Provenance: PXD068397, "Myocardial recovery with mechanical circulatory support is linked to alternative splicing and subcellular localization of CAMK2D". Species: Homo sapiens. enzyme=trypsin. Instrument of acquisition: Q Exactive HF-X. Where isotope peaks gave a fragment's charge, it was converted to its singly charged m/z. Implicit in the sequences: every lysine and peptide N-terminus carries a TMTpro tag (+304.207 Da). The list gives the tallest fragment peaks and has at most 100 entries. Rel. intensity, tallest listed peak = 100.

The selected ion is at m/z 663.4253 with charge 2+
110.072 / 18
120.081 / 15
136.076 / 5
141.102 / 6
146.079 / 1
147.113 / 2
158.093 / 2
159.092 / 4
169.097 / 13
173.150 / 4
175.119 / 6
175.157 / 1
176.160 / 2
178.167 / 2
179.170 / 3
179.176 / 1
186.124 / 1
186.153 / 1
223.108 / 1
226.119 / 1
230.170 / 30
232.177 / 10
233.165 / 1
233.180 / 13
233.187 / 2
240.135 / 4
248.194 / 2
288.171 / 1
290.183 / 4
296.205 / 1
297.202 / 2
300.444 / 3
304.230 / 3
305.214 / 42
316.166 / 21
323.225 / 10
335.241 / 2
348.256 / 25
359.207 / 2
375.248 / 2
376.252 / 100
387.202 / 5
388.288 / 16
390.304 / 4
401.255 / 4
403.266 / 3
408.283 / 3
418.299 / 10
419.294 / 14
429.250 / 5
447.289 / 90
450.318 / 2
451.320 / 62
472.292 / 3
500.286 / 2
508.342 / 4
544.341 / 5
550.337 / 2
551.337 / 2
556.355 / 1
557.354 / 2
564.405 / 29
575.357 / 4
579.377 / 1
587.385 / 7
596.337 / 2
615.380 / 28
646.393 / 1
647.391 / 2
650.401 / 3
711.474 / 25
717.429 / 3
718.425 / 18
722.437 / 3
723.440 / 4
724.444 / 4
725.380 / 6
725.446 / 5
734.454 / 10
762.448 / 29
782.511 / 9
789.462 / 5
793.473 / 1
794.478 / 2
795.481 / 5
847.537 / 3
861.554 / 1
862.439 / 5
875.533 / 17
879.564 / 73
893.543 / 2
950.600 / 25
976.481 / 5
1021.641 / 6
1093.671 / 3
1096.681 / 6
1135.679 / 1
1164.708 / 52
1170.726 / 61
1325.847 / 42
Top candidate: AAPAFLK, high, 99%
Formula: C51[13C]14H106N10[15N]4O14; Bonds covered: 6 of 6; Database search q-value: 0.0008; From protein: Dystrobrevin alpha (DTNA, Q9Y4J8); Position in protein: 382-388; Order not shown by the fragments: none
Peak identities:
b1	376.252
b2	447.289
y5	879.564
y1	451.320
tag ion	305.214
precursor	1325.847
b5	762.448
y2	564.405
b4	615.380
y6	950.600
a1	348.256
y3	711.474
int(PAF)	316.166
b6	875.533
F immonium	120.081
a2	419.294
int(AP)	169.097
a5	734.454
y4	782.511
a4	587.385
int(AP-CO)	141.102
b3	544.341
int(APAF)	387.202
int(PAFL)	429.250
int(APA)	240.135
a6	847.537